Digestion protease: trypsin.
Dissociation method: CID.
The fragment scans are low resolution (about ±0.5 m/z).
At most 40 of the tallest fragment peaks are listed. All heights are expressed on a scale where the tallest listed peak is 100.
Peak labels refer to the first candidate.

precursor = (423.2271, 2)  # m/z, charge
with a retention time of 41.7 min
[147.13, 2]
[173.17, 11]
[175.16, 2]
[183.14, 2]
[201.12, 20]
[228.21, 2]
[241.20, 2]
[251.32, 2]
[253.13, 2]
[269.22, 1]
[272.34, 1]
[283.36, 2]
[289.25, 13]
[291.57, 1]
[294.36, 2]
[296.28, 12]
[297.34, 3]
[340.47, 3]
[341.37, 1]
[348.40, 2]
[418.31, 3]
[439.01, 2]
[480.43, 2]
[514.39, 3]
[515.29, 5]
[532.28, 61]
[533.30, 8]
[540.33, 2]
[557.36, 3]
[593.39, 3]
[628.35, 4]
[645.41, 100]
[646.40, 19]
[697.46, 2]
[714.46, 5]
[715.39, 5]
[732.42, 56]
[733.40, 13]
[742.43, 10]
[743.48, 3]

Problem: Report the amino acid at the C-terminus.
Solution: Arginine (R)

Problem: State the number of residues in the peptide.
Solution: 7 residues in total.

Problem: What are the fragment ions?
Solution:
- 173.17: a2
- 175.16: y1
- 183.14: b2-H2O
- 201.12: b2
- 289.25: y2
- 296.28: b3-H2O
- 418.31: y3
- 514.39: y4-H2O
- 515.29: y4-NH3
- 532.28: y4
- 533.30: y4 isotope
- 540.33: b5-NH3
- 557.36: b5
- 628.35: y5-NH3
- 645.41: y5
- 646.40: y5 isotope
- 714.46: y6-H2O
- 732.42: y6
- 733.40: y6 isotope

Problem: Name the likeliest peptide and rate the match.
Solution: ISLNENR
Confidence in the match: 99%

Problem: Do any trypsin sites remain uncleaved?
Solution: No missed cleavages.